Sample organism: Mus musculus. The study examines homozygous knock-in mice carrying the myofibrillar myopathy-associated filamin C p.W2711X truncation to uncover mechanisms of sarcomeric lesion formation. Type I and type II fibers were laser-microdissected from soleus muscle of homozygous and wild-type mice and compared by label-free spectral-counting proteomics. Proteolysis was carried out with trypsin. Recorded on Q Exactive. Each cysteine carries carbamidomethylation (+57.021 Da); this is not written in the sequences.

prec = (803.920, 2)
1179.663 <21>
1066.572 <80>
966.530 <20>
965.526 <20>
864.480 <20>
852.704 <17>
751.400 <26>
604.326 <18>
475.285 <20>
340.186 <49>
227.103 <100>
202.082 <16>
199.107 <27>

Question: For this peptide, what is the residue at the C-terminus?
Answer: The residue is lysine (K).

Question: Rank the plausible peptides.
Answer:
1. SNPELTTLFESIQK (very strong, 99%)

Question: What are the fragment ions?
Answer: 199.107 int(PE-CO), 202.082 b2, 227.103 int(PE), 340.186 int(PEL), 475.285 y4, 604.326 y5, 751.400 y6, 864.480 y7, 965.526 y8, 966.530 y8 isotope, 1066.572 y9, 1179.663 y10

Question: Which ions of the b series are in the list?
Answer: b2.

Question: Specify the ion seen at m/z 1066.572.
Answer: Identity of m/z 1066.572: y9 - the last 9 residues (TTLFESIQK), charge 1+.

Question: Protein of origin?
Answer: Cullin-associated NEDD8-dissociated protein 2 (Cand2, Q6ZQ73), residues 1208 to 1221.